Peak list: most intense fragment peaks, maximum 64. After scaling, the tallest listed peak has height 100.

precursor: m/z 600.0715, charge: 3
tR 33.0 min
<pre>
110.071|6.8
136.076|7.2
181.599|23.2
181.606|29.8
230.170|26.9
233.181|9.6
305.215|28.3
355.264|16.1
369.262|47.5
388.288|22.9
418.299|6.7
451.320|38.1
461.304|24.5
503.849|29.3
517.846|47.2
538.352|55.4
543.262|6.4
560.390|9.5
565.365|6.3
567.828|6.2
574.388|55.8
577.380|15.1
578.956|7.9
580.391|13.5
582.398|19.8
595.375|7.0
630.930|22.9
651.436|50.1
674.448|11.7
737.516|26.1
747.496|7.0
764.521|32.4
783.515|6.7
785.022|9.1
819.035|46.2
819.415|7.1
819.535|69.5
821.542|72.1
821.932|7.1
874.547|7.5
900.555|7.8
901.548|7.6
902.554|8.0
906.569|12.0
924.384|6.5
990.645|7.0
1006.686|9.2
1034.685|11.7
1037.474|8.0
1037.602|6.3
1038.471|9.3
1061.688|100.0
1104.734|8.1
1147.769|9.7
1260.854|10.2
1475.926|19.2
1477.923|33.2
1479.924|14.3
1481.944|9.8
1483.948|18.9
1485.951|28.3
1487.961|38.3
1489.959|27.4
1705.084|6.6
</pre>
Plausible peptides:
- (+304.21)-K(+304.21)PSIILSK(+304.21) (secure, 99%)
Molecular formula: C65[13C]21H151N13[15N]6O20
Monoisotopic mass: 1797.1909 Da
Share of listed intensity explained: 43%
Bonds covered: 6 of 7
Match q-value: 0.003
Protein match: mRNA-decapping enzyme 1A (Dcp1a, Q91YD3)
Location: 557-564
Protein's organism: Mus musculus
Observed mass: 1797.193 Da
Peak annotations: y7 1061.69; b5²⁺ 574.39; y2 538.35; y3 651.44; b1²⁺ 369.26; b4²⁺ 517.85; y1 451.32; y4 764.52; intact tag 305.22; b1 737.52; b3²⁺ 461.30; b6²⁺ 630.93; b7²⁺ 674.45; b4 1034.69; b6 1260.85; b5 1147.77; a4 1006.69; y4-NH3 747.50

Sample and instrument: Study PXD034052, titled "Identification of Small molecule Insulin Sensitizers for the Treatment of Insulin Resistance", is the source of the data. Sample from Mus musculus. The proteins had been digested by trypsin. MS instrument: Orbitrap Eclipse | fragmentation: HCD.